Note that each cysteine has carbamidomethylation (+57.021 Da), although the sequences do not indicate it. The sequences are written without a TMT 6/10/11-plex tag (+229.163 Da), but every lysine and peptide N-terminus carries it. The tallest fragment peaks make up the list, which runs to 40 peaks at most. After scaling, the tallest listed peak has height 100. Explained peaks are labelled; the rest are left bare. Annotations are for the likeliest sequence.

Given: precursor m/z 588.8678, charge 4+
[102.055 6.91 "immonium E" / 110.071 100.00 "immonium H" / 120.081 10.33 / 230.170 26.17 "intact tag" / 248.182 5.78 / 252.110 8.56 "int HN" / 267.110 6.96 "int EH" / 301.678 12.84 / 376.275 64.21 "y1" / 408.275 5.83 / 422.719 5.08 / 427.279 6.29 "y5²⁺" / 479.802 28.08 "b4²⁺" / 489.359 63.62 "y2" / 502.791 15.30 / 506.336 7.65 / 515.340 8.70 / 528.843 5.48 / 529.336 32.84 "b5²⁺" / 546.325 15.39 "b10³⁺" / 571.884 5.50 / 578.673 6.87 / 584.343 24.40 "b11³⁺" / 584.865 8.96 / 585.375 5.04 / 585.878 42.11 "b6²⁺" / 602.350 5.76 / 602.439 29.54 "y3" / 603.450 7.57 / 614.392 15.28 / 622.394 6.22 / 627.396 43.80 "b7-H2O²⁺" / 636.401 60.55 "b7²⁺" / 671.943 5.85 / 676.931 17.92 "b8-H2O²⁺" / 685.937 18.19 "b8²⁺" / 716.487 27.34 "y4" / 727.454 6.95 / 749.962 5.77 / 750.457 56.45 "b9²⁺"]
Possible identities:
#1 EKLEVLTVEHNLLK: 99%
PTMs: only the fixed ones; Calculated monoisotopic mass: 2351.4397 Da; Mass error: +1.0 ppm; Intensity explained: 81%; Cleavages seen: 10 of 13; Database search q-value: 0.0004; Order not shown by the fragments: E1-E4

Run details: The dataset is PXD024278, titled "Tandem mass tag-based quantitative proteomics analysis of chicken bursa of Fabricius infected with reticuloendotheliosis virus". The sample comes from Gallus gallus. The sample: strain: specific-pathogen-free chicken; material: bursa of Fabricius; fraction: 5. Enzyme: trypsin. Tandem mass spectra were obtained on Q Exactive Plus by means of HCD fragmentation.